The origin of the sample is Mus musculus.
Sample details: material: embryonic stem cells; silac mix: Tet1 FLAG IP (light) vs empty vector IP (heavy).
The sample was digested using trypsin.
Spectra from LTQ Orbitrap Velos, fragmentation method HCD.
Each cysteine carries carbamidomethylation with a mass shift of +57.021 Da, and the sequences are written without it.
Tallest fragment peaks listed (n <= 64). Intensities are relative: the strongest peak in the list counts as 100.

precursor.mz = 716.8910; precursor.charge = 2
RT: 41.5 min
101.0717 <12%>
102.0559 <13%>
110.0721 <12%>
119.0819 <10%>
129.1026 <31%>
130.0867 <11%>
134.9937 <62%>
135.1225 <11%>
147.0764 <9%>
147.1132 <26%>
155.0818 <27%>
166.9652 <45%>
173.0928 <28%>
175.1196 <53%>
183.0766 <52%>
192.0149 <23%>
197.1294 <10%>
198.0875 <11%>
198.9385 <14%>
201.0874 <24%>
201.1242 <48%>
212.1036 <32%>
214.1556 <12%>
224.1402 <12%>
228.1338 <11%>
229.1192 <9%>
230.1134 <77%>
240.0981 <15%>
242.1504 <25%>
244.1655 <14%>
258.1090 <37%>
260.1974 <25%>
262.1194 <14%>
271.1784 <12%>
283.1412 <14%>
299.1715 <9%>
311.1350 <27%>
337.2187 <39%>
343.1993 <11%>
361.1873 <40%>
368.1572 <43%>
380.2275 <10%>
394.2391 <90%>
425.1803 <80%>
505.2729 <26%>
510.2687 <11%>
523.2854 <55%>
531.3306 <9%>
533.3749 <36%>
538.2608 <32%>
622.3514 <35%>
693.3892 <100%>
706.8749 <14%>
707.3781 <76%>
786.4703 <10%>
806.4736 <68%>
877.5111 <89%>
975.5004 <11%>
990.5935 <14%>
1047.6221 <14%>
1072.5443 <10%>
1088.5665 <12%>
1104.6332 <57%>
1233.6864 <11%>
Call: EAGAGGLAIAVEGPSK(+6) [0.99]
Precursor error: +0.7 ppm | Explained intensity: 61% | Backbone bonds with an ion: 12 of 15 | Protein match: Filamin-A (Flna, Q8BTM8) | Position in protein: 2265-2280 | Organism: Mus musculus | Residues the ladder does not order: E1-A2, P14-K16
Fragment assignments: 102.0559 a1, 135.1225 y1-H2O, 155.0818 internal GP, 173.0928 a2, 183.0766 b2-H2O, 201.0874 b2, 201.1242 internal VE-CO, 228.1338 internal GGL, 229.1192 internal VE, 230.1134 a3, 240.0981 b3-H2O, 242.1504 internal GLA, 258.1090 b3, 299.1715 internal AGGL, 311.1350 b4-H2O, 337.2187 y3, 368.1572 b5-H2O, 394.2391 y4, 425.1803 b6-H2O, 505.2729 y5-H2O, 523.2854 y5, 538.2608 b7-H2O, 622.3514 y6, 693.3892 y7, 806.4736 y8, 877.5111 y9, 990.5935 y10, 1047.6221 y11, 1104.6332 y12